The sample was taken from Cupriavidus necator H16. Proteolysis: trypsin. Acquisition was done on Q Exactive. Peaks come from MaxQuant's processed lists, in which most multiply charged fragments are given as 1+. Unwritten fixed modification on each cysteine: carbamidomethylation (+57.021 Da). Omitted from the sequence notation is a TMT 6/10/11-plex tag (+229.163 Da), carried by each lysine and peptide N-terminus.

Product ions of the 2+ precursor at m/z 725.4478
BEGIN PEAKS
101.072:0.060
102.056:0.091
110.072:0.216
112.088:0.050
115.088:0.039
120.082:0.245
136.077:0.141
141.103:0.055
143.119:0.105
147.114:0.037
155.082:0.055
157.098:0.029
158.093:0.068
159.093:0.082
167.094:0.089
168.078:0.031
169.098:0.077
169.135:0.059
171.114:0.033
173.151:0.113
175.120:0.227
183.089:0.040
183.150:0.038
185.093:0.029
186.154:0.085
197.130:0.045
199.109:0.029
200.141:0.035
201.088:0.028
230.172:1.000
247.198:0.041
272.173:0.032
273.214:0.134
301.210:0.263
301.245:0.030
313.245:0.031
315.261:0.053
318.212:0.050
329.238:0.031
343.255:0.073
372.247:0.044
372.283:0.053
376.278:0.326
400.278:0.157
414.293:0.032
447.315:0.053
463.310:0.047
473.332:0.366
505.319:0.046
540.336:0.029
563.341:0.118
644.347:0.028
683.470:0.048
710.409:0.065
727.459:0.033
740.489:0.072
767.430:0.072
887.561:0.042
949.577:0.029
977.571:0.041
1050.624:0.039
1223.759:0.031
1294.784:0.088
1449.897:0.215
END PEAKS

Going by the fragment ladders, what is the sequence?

Since the precursor at m/z 725.4478 has charge 2+, its neutral mass is 1448.881 Da.

With water plus a proton (19.018) as the starting point, the y ladder from the C-terminus reads:
y1 376.278: +357.260 = K(+229.16)
y2 473.332: +97.054 = P
y4 683.470: +210.138 = a gap that could be L/I + P
y5 740.489: +57.019 = G
y6 887.561: +147.072 = F
y7 1050.624: +163.063 = Y
MH+ minus the last y ion: 399.26 = a gap that could be A + V, or G + L/I, after taking off the terminal +229.16

b series (read from the N-terminus; start 1.007, a proton):
b1 301.210: +300.203 = A with the terminal +229.16
b2 400.278: +99.068 = V
b3 563.341: +163.063 = Y
b4 710.409: +147.068 = F
b5 767.430: +57.021 = G
b7 977.571: +210.141 = a gap that could be L/I + P
Delta (MH+ - H2O - last b): 454.31 = a gap that could be K(+229.16) + P

Reading, N- to C-terminus: AVYFG<210.141>PK (unresolved stretches are given as masses).

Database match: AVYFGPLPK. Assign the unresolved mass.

The gap of 210.141 is PL, calculated 210.137.
Peptide mass: 1448.880 Da (calculated).

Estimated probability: 99%
Assigned peaks: 120.082 is imm(F); 136.077 is imm(Y); 230.172 is whole tag; 273.214 is a(1); 301.210 is b(1); 372.283 is a(2); 376.278 is y(1); 400.278 is b(2); 473.332 is y(2); 563.341 is b(3); 683.470 is y(4); 710.409 is b(4); 740.489 is y(5); 767.430 is b(5); 887.561 is y(6); 949.577 is a(7); 977.571 is b(7); 1050.624 is y(7); 1449.897 is precursor